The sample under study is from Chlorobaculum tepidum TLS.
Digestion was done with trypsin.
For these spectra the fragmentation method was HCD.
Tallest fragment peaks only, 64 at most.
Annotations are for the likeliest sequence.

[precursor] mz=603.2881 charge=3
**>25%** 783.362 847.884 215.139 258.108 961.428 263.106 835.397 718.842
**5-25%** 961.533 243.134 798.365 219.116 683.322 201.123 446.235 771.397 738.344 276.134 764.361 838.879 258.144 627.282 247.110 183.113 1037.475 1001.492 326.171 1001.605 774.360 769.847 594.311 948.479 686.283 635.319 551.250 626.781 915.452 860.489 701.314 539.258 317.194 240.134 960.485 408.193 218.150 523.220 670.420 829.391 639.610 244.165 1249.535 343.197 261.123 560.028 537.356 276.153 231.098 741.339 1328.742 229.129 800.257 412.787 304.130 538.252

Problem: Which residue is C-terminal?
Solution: R, arginine.

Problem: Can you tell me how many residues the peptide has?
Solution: 15 residues long.

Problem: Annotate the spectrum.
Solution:
- y3 +AAR, 317.194
- y4 +E, 446.235
- y6 +YE, 738.344
- y10(2+), 626.781
- y11(2+) +I, 683.322
- y12(2+) +A, 718.842
- y13(2+) +E, 783.362
- y14(2+) +E, 847.884
- b2 +LE, 243.134
- y2-17, 229.129
- y13-18(2+), 774.360
- y14-18(2+), 838.879
- a2, 215.139
- y10(2+) M+1, 627.282

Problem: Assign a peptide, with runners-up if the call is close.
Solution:
  LEEAINREDYEEAAR [99%]